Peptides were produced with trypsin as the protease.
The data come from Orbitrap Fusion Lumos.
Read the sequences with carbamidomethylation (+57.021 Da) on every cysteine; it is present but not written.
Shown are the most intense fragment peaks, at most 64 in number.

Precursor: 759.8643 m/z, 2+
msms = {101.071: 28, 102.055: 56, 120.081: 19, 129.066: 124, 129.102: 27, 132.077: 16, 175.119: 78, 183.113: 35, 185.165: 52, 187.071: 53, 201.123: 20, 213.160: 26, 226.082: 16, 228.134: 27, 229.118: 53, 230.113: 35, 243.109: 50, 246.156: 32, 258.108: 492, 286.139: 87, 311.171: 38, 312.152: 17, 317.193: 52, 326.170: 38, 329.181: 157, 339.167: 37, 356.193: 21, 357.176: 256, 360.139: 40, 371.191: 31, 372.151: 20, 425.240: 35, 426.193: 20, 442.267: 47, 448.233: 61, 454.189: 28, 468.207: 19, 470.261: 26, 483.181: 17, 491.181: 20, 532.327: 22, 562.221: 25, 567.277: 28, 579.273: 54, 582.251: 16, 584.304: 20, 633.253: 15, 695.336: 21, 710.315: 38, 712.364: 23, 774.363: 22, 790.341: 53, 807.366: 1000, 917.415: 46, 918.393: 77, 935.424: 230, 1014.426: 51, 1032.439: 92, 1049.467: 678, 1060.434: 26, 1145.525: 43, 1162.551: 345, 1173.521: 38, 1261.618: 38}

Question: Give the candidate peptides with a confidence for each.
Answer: AGEVINQPMMMAAR
Match confidence: near certain, 99%
Other contenders: n/a

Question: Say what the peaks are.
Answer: {"a2": 101.071, "E immonium": 102.055, "b2": 129.066, "y1": 175.119, "int VI-CO": 185.165, "int GE": 187.071, "int EV-CO": 201.123, "int VI": 213.160, "int IN": 228.134, "int EV": 229.118, "a3": 230.113, "int NQ": 243.109, "y2": 246.156, "b3": 258.108, "int GEV": 286.139, "y3": 317.193, "a4": 329.181, "b4-H2O": 339.167, "int INQ": 356.193, "b4": 357.176, "int PMM": 360.139, "a5": 442.267, "y4": 448.233, "b5": 470.261, "int PMMM": 491.181, "int PMMMA": 562.221, "b6-NH3": 567.277, "y5": 579.273, "b6": 584.304, "int PMMMAA": 633.253, "b7-NH3": 695.336, "y6": 710.315, "b7": 712.364, "y7-NH3": 790.341, "y7": 807.366, "y8-NH3": 918.393, "y8": 935.424, "y9-NH3": 1032.439, "y9": 1049.467, "y10-NH3": 1145.525, "y10": 1162.551, "y11": 1261.618}

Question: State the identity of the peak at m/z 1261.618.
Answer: It is y11 at m/z 1261.618: the last 11 residues (VINQPMMMAAR), charge 1+.